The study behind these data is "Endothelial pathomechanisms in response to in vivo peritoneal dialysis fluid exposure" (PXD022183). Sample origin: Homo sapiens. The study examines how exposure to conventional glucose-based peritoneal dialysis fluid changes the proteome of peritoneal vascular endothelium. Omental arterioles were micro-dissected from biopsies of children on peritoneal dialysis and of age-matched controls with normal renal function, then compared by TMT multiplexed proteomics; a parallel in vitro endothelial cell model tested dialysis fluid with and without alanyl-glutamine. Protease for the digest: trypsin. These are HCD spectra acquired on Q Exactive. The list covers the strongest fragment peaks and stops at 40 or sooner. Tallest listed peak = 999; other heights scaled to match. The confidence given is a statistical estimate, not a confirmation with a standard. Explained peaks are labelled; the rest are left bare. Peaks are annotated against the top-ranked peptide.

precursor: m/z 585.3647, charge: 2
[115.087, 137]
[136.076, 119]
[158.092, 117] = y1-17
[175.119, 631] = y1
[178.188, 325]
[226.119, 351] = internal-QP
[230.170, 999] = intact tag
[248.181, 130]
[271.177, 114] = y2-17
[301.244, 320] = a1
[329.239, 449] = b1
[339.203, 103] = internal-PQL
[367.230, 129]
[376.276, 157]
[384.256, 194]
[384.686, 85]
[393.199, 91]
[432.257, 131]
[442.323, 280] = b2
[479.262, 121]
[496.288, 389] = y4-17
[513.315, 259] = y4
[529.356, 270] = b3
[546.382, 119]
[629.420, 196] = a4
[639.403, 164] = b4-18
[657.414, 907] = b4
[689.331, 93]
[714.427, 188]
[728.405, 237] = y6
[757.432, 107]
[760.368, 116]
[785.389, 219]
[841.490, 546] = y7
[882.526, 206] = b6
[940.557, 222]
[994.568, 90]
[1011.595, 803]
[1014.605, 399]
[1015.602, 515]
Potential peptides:
* (tmt)-VLSQPQLR [99%]
Elemental formula: C49[13C]4H93N14[15N]O14; Calculated monoisotopic mass: 1168.7131 Da; Mass error: +1.5 ppm; Protein: Vacuolar protein sorting-associated protein 52 homolog (VPS52, Q8N1B4); Residues: 691-698; Organism: Homo sapiens